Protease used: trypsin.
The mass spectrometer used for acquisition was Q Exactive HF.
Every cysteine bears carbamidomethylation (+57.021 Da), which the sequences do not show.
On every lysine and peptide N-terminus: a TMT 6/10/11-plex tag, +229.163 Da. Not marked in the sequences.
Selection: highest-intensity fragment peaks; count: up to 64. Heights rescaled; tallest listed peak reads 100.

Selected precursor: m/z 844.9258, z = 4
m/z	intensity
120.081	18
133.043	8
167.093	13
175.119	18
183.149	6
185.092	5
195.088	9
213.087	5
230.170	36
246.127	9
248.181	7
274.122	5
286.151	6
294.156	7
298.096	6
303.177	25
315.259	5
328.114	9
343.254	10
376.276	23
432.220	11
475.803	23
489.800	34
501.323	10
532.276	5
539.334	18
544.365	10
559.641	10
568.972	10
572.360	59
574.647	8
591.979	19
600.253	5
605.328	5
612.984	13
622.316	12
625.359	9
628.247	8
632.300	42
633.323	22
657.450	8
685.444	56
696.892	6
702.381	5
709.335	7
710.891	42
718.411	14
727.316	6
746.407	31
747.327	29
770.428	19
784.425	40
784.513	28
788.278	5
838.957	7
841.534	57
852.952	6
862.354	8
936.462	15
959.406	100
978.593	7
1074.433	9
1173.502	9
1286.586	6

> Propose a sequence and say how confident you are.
{"LTGAIVGHVGDGNFHCILLVDPDDAEEQR": "99%"}

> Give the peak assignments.
120.08 imm. F, 133.04 imm. C(cam), 167.09 internal GH-CO, 175.12 y1, 185.09 internal DP-CO, 195.09 internal GH, 213.09 internal DP, 230.17 intact tag, 246.13 internal CI-CO, 274.12 internal CI, 286.15 y2-NH3, 294.16 internal VGH, 298.10 internal HC, 303.18 y2, 315.26 a1, 328.11 internal DPD, 343.25 b1, 432.22 y3, 489.80 b8++, 501.32 b3, 539.33 b9++, 544.37 a4, 568.97 b15+++, 572.36 b4, 622.32 b16+++, 625.36 b11++, 632.30 y5, 657.45 a5, 685.44 b5, 702.38 b13-NH3++, 710.89 b13++, 747.33 y6, 784.43 b14++, 784.51 b6, 841.53 b7, 852.95 b15++, 862.35 y7, 959.41 y8, 978.59 b8, 1074.43 y9, 1173.50 y10, 1286.59 y11

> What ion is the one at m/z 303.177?
m/z 303.177 is assigned as y2, that is, the last 2 residues (QR), charge 1+.

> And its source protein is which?
Probable D-lactate dehydrogenase, mitochondrial (Ldhd, Q7TNG8), residues 391 to 419.

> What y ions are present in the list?
y1, y2, y3, y5, y6, y7, y8, y9, y10 and y11.